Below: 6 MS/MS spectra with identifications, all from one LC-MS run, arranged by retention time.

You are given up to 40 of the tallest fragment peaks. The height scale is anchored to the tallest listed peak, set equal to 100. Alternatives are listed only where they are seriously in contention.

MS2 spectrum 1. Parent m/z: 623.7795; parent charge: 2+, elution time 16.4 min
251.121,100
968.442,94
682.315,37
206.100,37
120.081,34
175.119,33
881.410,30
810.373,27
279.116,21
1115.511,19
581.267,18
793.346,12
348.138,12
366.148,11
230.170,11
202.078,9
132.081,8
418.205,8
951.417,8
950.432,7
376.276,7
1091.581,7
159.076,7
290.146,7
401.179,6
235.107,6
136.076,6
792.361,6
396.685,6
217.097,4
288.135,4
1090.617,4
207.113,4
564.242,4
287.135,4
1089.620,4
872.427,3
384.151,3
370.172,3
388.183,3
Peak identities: {"175.119": "y1", "290.146": "y2", "418.205": "y3", "581.267": "y4", "682.315": "y5", "810.373": "y6", "881.410": "y7", "968.442": "y8", "1115.511": "y9", "279.116": "b2", "366.148": "b3", "401.179": "y3-NH3", "564.242": "y4-NH3", "792.361": "y6-H2O", "793.346": "y6-NH3", "396.685": "y6-H2O 2+", "950.432": "y8-H2O", "951.417": "y8-NH3", "348.138": "b3-H2O", "251.121": "a2", "159.076": "internal SA", "207.113": "internal FS-CO", "217.097": "internal FS-H2O", "235.107": "internal FS", "287.135": "internal SAQ", "388.183": "internal SAQT", "120.081": "F immonium", "136.076": "Y immonium"}
Proposed peptide: MFSAQTYQDR
Confidence: very strong
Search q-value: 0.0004; Neutral mass: 1245.544 Da

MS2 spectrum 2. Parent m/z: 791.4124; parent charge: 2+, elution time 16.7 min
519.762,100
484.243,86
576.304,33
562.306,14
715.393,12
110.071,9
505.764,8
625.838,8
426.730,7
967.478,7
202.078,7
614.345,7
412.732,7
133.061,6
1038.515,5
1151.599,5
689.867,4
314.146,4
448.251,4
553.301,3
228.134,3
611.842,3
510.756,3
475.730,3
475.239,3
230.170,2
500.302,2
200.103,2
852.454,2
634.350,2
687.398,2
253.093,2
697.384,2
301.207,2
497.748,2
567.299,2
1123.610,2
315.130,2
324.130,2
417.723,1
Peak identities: {"133.061": "y1", "301.207": "b1", "500.302": "b4", "614.345": "b5", "715.393": "b6", "852.454": "b7", "426.730": "b7 2+", "967.478": "b8", "484.243": "b8 2+", "1038.515": "b9", "519.762": "b9 2+", "1151.599": "b10", "576.304": "b10 2+", "625.838": "b11 2+", "689.867": "b12 2+", "314.146": "y3-H2O", "315.130": "y3-NH3", "697.384": "b6-H2O", "417.723": "b7-H2O 2+", "475.239": "b8-H2O 2+", "475.730": "b8-NH3 2+", "510.756": "b9-H2O 2+", "567.299": "b10-H2O 2+", "687.398": "a6", "1123.610": "a10", "200.103": "internal QA", "228.134": "internal VQ", "253.093": "internal HD", "324.130": "internal HDA", "110.071": "H immonium", "230.170": "intact tag"}
Proposed peptide: (tmt)-AAGANTHDALVQAN
Confidence: very strong
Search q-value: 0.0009; Neutral mass: 1580.810 Da

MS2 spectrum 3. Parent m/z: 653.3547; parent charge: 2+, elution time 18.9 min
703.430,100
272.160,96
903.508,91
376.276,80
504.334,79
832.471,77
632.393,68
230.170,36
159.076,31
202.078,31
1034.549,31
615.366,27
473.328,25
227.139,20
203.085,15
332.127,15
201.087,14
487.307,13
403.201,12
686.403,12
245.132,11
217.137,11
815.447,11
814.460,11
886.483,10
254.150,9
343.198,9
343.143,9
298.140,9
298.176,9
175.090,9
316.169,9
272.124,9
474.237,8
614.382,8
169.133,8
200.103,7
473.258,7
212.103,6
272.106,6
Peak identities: {"376.276": "y1", "504.334": "y2", "632.393": "y3", "703.430": "y4", "832.471": "y5", "903.508": "y6", "1034.549": "y7", "159.076": "b2", "272.160": "b3", "403.201": "b4", "474.237": "b5", "487.307": "y2-NH3", "614.382": "y3-H2O", "615.366": "y3-NH3", "686.403": "y4-NH3", "814.460": "y5-H2O", "815.447": "y5-NH3", "886.483": "y6-NH3", "254.150": "b3-H2O", "175.090": "internal MA-CO", "200.103": "internal AQ", "201.087": "internal AE", "203.085": "internal MA", "217.137": "internal LM-CO", "245.132": "internal LM", "272.124": "internal AEA", "316.169": "internal ALM", "332.127": "internal MAE", "230.170": "intact tag"}
Proposed peptide: SALMAEAQQK(tmt)
Confidence: very strong
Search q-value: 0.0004; Neutral mass: 1304.695 Da

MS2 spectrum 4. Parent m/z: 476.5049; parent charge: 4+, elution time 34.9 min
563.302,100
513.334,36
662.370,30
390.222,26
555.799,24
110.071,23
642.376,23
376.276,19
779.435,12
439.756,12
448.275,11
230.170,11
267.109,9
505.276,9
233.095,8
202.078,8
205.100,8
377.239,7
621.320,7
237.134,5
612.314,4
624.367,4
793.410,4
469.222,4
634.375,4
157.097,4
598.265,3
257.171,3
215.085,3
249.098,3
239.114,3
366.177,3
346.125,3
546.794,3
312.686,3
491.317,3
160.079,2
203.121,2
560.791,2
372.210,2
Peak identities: {"376.276": "y1", "513.334": "y2", "257.171": "y2 2+", "642.376": "y3", "779.435": "y4", "390.222": "y4 2+", "439.756": "y5 2+", "505.276": "y6 2+", "555.799": "y7 2+", "621.320": "y8 2+", "377.239": "b1", "448.275": "b2", "563.302": "b3", "662.370": "b4", "793.410": "b5", "624.367": "y3-H2O", "312.686": "y3-H2O 2+", "546.794": "y7-H2O 2+", "612.314": "y8-H2O 2+", "634.375": "a4", "205.100": "internal MT-CO", "215.085": "internal MT-H2O", "233.095": "internal MT", "237.134": "internal VH", "239.114": "internal HE-CO", "249.098": "internal HE-H2O", "267.109": "internal HE", "366.177": "internal VHE", "469.222": "internal TMVH", "110.071": "H immonium", "230.170": "intact tag"}
Proposed peptide: (tmt)-FADVMTMVHEHK(tmt)
Confidence: very strong
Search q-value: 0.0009; Neutral mass: 1901.990 Da

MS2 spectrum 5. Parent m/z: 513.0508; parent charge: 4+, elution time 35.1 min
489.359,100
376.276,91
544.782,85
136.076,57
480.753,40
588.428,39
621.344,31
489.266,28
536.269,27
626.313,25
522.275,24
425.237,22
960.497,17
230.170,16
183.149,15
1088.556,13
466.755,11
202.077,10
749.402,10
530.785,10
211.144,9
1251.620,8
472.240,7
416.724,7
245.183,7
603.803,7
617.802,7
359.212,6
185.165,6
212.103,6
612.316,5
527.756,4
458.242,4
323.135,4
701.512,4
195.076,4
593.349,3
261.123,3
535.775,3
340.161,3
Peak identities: {"376.276": "y1", "489.359": "y2", "245.183": "y2 2+", "588.428": "y3", "701.512": "y4", "359.212": "b1", "522.275": "b2", "621.344": "b3", "749.402": "b4", "960.497": "b6", "1088.556": "b7", "1251.620": "b8", "593.349": "a3", "183.149": "internal PL-CO", "211.144": "internal PL", "212.103": "internal QT(-h2o)", "261.123": "internal YP", "340.161": "internal QT(-h2o)Q", "136.076": "Y immonium", "230.170": "intact tag"}
Proposed peptide: (tmt)-EYVQT(-h2o)QQYPLVIK(tmt)
Confidence: strong
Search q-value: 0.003; Neutral mass: 2048.174 Da

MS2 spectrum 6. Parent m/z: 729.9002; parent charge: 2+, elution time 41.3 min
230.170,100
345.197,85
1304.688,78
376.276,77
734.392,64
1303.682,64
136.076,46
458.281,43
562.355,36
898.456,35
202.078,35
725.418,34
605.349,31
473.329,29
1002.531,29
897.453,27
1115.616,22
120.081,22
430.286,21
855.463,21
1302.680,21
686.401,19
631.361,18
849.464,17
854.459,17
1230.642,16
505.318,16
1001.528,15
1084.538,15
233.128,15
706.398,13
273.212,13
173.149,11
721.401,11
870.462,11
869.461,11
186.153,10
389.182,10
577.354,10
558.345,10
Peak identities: {"376.276": "y1", "562.355": "y2", "725.418": "y3", "854.459": "y4", "1001.528": "y5", "345.197": "b1", "458.281": "b2", "605.349": "b3", "734.392": "b4", "897.453": "b5", "430.286": "a2", "577.354": "a3", "706.398": "a4", "869.461": "a5", "120.081": "F immonium", "136.076": "Y immonium", "230.170": "intact tag", "870.462": "a5 isotope"}
Proposed peptide: (tmt)-DLFEYWK(tmt)
Confidence: strong
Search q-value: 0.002; Neutral mass: 1457.786 Da

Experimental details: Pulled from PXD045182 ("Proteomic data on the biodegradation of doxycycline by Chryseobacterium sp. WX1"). organism=Chryseobacterium sp. P567. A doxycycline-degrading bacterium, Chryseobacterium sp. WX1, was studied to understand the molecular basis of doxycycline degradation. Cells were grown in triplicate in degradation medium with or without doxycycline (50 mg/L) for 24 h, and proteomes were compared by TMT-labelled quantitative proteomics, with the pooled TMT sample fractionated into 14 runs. The sample: strain: WX1; material: cells; time: 24 h; medium: doxycycline degradation medium. The digesting enzyme was trypsin. The instrument in this experiment was Orbitrap Exploris 480; ions were fragmented by HCD.